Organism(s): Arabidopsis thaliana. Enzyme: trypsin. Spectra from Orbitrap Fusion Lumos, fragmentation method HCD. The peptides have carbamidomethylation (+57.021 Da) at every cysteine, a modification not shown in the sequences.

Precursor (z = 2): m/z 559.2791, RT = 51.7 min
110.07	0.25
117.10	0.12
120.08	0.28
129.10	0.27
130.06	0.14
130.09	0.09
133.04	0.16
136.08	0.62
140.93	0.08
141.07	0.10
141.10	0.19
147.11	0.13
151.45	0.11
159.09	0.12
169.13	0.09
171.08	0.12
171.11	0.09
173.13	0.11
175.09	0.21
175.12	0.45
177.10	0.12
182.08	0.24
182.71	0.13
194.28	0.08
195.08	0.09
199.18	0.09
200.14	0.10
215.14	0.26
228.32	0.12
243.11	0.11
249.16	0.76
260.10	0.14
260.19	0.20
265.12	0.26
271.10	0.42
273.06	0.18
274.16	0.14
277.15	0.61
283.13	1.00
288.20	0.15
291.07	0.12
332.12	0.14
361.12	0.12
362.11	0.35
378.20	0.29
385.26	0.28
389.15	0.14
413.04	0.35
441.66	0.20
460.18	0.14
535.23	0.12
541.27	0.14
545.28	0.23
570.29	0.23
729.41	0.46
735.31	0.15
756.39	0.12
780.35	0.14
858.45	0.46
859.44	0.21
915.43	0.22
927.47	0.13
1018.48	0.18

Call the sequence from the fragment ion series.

The neutral mass of the precursor (m/z 559.2791, 2+) is 1116.544 Da.

The y-ion series, read from the C-terminus, with a start of 19.018 (water plus a proton):
y1 175.12: +156.10 = R
y2 288.20: +113.08 = L/I
y3 385.26: +97.06 = P
y4 545.28: +160.02 = C(+57.02)
y6 729.41: +184.13 = a gap that fits A + L/I (order open)
y7 858.45: +129.04 = E
y8 1018.48: +160.03 = C(+57.02)
How far from the last y ion to MH+? 99.07 = V

Beginning at a proton (1.007), read the b ions from the N-terminus:
b2 260.10: +259.09 = a gap that fits C(+57.02) + V, or M + Q (order open)
b3 389.15: +129.05 = E
b4 460.18: +71.03 = A

From b 460.18, y 545.28 and the neutral mass: 113.10 = L/I

The match is the peptide VCEALCPLR. Its calculated mass is 1116.542 Da. These steps cannot tell L from I.

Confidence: confident
Peak assignments:
m/z 175.12: y1
m/z 288.20: y2
m/z 385.26: y3
m/z 545.28: y4
m/z 729.41: y6
m/z 858.45: y7
m/z 1018.48: y8
m/z 260.10: b2
m/z 389.15: b3
m/z 460.18: b4
m/z 133.04: immonium C(cam)